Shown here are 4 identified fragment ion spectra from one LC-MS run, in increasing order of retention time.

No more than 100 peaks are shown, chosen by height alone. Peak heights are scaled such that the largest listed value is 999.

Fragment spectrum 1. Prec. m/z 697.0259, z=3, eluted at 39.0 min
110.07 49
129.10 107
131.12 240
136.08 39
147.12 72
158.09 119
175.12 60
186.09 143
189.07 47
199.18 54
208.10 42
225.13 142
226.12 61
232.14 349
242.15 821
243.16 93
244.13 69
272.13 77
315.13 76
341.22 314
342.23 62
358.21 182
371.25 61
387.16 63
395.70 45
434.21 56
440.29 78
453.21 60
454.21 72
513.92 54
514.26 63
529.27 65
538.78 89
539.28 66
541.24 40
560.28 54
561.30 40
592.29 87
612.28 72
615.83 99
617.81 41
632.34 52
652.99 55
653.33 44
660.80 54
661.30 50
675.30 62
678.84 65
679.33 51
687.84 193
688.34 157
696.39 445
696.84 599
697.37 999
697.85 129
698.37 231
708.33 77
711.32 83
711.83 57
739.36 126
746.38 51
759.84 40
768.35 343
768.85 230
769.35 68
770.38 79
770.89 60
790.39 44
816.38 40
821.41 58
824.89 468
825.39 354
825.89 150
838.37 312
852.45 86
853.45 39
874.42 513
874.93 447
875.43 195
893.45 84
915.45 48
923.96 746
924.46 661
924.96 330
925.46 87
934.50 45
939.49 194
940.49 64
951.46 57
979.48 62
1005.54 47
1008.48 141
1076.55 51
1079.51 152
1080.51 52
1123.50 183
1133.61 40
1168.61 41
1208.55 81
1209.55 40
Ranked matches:
1. LQVVINTTQADDRAESDGR picked at isotope +1	99%
Calculated mass: 2087.0243 Da; Neutral mass: 2088.056 Da (M+1 peak)
Assignments: {"158.09": "y1-NH3", "175.12": "y1", "225.13": "b2-NH3", "232.14": "y2", "242.15": "b2", "243.16": "b2 M+1", "315.13": "int QAD", "341.22": "b3", "342.23": "b3 M+1", "395.70": "y7(2+)", "434.21": "y4", "440.29": "b4", "453.21": "y8(2+)", "660.80": "y12(2+)", "661.30": "y12(2+) M+1", "711.32": "y13(2+)", "711.83": "y13(2+) M+1", "759.84": "y14-NH3(2+)", "768.35": "y14(2+)", "768.85": "y14(2+) M+1", "769.35": "y14(2+) M+2", "790.39": "y7", "816.38": "y15-NH3(2+)", "824.89": "y15(2+)", "825.39": "y15(2+) M+1", "825.89": "y15(2+) M+2", "874.42": "y16(2+)", "874.93": "y16(2+) M+1", "875.43": "y16(2+) M+2", "915.45": "y17-NH3(2+)", "923.96": "y17(2+)", "924.46": "y17(2+) M+1", "924.96": "y17(2+) M+2", "925.46": "y17(2+) M+3", "979.48": "y18-NH3(2+)"}

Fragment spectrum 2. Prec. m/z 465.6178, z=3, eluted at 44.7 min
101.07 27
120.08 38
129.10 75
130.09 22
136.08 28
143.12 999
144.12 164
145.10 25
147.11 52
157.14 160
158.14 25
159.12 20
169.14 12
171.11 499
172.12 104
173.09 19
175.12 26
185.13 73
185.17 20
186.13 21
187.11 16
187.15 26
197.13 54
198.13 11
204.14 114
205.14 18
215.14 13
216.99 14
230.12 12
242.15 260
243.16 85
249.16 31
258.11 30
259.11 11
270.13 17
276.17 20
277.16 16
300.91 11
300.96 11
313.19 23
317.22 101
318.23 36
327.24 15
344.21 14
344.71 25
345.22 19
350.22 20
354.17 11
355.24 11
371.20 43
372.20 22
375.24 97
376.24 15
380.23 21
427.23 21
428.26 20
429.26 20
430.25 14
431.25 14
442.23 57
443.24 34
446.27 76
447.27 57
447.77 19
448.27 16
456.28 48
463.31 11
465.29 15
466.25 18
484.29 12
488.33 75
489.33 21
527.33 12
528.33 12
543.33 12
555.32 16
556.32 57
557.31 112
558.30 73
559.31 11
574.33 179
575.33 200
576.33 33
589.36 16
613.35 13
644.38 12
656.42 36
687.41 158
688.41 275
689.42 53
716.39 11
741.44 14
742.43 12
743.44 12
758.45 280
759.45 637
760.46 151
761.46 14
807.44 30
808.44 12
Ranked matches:
1. VLHLTENVIVTR picked at isotope +1	90%
Calculated mass: 1392.8089 Da; Taxon: Leuconostoc gasicomitatum; Neutral mass: 1393.832 Da (M+1 peak)
Assignments: {"175.12": "y1", "185.17": "a2", "276.17": "y2", "350.22": "b3", "375.24": "y3", "376.24": "y3 M+1", "463.31": "b4", "488.33": "y4", "489.33": "y4 M+1", "807.44": "b7", "808.44": "b7 M+1"}

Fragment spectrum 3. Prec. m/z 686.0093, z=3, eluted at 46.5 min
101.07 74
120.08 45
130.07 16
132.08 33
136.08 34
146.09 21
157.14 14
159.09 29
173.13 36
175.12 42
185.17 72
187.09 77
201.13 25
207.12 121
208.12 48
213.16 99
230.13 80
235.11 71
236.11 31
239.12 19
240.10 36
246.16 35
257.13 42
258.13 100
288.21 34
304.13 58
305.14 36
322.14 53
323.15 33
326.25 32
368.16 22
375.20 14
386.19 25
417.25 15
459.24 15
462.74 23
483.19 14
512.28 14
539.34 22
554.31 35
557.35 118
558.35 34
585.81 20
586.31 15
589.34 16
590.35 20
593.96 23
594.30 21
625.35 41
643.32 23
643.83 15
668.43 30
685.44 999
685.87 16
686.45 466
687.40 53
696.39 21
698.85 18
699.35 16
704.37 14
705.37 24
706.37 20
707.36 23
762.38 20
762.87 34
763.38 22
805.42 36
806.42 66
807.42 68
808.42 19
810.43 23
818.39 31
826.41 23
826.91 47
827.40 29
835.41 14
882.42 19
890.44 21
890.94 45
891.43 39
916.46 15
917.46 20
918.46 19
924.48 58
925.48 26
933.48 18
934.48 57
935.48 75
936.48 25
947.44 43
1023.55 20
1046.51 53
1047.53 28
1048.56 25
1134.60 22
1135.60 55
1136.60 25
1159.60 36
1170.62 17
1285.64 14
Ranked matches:
1. AWQQQQDFVNNAAHELR picked at isotope +1	99%
Calculated mass: 2053.9718 Da; Neutral mass: 2055.006 Da (M+1 peak)
Assignments: {"101.07": "Q immonium", "120.08": "F immonium", "159.09": "W immonium", "175.12": "y1", "230.13": "a2", "257.13": "int NAA", "258.13": "b2", "288.21": "y2", "386.19": "b3", "417.25": "y3", "462.74": "y8(2+)", "512.28": "y9(2+)", "554.31": "y4", "585.81": "y10(2+)", "586.31": "y10(2+) M+1", "625.35": "y5", "643.32": "y11(2+)", "643.83": "y11(2+) M+1", "696.39": "y6", "698.85": "y12-NH3(2+)", "699.35": "y12-NH3(2+) M+1", "707.36": "y12(2+)", "762.38": "y13-H2O(2+)", "762.87": "y13-NH3(2+)", "763.38": "y13-NH3(2+) M+1", "810.43": "y7", "826.41": "y14-H2O(2+)", "826.91": "y14-NH3(2+)", "827.40": "y14-NH3(2+) M+1", "835.41": "y14(2+)", "890.44": "y15-H2O(2+)", "890.94": "y15-NH3(2+)", "891.43": "y15-NH3(2+) M+1", "924.48": "y8", "925.48": "y8 M+1", "1023.55": "y9", "1170.62": "y10", "1285.64": "y11"}

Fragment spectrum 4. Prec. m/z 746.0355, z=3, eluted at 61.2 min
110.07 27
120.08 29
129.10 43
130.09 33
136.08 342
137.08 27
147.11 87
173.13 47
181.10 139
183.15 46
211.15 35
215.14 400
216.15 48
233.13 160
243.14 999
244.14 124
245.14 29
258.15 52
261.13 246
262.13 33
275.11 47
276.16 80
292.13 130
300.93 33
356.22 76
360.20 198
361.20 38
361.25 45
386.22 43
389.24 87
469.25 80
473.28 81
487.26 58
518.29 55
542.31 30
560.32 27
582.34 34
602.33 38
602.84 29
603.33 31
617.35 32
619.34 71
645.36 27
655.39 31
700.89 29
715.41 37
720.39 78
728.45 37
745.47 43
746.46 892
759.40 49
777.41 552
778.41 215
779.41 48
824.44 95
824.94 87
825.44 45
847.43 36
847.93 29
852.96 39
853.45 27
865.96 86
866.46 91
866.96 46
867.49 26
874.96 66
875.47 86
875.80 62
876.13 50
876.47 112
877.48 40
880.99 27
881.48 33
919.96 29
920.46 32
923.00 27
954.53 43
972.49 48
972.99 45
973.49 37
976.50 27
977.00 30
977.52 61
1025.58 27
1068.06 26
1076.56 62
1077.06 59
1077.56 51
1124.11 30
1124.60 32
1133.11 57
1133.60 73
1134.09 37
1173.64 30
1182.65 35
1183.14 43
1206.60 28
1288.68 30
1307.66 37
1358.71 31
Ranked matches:
1. YQSYTSFADFASHIVELEK picked at isotope +1	99%
Calculated mass: 2234.0532 Da; Taxon: Leuconostoc gasicomitatum; Neutral mass: 2235.085 Da (M+1 peak)
Assignments: {"110.07": "H immonium", "120.08": "F immonium", "129.10": "y1-H2O", "130.09": "y1-NH3", "136.08": "Y immonium", "137.08": "Y immonium M+1", "147.11": "y1", "258.15": "y2-H2O", "275.11": "b2-NH3", "276.16": "y2", "292.13": "b2", "389.24": "y3", "469.25": "y8-NH3(2+)", "518.29": "y4", "617.35": "y5", "847.43": "y15(2+)", "847.93": "y15(2+) M+1", "919.96": "y16-H2O(2+)", "920.46": "y16-H2O(2+) M+1", "954.53": "y8", "972.49": "y17(2+)", "972.99": "y17(2+) M+1", "973.49": "y17(2+) M+2", "1025.58": "y9", "1358.71": "y12"}

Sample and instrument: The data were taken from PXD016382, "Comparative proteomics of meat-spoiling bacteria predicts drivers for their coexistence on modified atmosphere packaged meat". Recorded for this sample: material: bacterial cells; medium: meat simulation medium; time: exponential growth phase. The peptides come from proteins digested with trypsin. Measured on Q Exactive HF-X (HCD).